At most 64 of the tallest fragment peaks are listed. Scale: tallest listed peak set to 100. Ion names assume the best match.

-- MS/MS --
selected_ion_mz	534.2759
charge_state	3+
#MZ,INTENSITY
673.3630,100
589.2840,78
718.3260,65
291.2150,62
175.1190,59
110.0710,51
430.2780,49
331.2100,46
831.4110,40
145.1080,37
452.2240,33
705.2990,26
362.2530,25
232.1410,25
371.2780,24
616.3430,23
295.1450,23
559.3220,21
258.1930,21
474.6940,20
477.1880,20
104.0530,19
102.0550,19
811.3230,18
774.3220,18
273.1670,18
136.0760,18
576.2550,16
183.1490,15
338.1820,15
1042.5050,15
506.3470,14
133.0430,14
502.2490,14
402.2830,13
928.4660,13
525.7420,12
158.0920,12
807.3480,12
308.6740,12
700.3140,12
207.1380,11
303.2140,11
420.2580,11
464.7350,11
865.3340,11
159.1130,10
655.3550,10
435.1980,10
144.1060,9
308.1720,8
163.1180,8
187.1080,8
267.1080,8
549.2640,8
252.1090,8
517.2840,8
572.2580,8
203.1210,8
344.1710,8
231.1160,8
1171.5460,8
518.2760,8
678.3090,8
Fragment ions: 175.1190 y1 +R, 338.1820 y2 +Y, 452.2240 y3 +N, 589.2840 y4 +H, 295.1450 y4++, 718.3260 y5 +E, 831.4110 y6 +L, 928.4660 y7 +P, 464.7350 y7++, 1042.5050 y9 +GG, 1171.5460 y10 +E, 232.1410 b1 +[+144.1021]-S, 331.2100 b2 +V, 430.2780 b3 +V, 559.3220 b4 +E, 616.3430 b5 +G, 673.3630 b6 +G, 158.0920 y1-NH3, 435.1980 y3-NH3, 572.2580 y4-NH3, 700.3140 y5-H2O, 655.3550 b6-H2O, 303.2140 a2, 402.2830 a3, 252.1090 internal-HN, 267.1080 internal-EH, 102.0550 E immonium, 110.0710 H immonium, 136.0760 Y immonium, 145.1080 cleaved tag
First choice: [+144.1021]-SVVEGGPLEHNYR (very strong, 99%)
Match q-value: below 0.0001; Protein match: Carbonic anhydrase 5B, mitochondrial (Ca5b, Q9QZA0); Species: Mus musculus; Observed mass: 1599.806 Da

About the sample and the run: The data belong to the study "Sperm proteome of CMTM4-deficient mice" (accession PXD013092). Taxonomy: Mus musculus. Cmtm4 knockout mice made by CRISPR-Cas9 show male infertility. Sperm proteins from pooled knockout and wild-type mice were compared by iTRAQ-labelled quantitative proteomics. Sample conditions: material: sperm; itraq mix: Cmtm4 knockout and wild type. Cleavage enzyme: trypsin. The mass spectrometer used for acquisition was Q Exactive.